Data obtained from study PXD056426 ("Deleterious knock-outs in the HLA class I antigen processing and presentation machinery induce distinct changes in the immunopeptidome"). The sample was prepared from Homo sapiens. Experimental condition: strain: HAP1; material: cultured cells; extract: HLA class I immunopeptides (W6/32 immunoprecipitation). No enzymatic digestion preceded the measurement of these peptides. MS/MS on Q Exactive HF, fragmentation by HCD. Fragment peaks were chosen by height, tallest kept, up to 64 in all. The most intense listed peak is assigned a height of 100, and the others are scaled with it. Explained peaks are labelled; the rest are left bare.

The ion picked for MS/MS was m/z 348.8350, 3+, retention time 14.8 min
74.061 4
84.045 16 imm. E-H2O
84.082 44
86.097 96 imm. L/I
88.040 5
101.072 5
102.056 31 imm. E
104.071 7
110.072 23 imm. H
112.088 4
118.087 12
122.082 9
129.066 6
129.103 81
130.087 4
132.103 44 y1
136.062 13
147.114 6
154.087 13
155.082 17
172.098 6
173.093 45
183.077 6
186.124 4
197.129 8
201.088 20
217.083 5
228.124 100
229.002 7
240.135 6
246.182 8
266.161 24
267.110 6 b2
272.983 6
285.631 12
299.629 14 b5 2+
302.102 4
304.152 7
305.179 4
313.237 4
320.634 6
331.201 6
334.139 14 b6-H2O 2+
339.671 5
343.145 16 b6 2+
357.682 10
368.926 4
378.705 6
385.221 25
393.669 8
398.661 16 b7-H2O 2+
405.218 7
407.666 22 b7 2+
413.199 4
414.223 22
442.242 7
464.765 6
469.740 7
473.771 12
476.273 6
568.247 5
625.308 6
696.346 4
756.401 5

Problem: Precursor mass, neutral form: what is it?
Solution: First m/z − 1.00728, then × 3: 1043.483 Da.

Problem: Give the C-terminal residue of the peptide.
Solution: Leucine or isoleucine (L/I).

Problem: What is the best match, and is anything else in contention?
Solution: HEHGHSEVL
Match confidence: secure

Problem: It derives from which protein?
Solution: Zinc finger and SCAN domain-containing protein 31 (ZSCAN31, Q96LW9), residues 131 to 139.

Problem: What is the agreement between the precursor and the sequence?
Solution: Error +4.5 ppm vs. calculated m/z 348.8334.

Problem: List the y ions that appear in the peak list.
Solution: y1.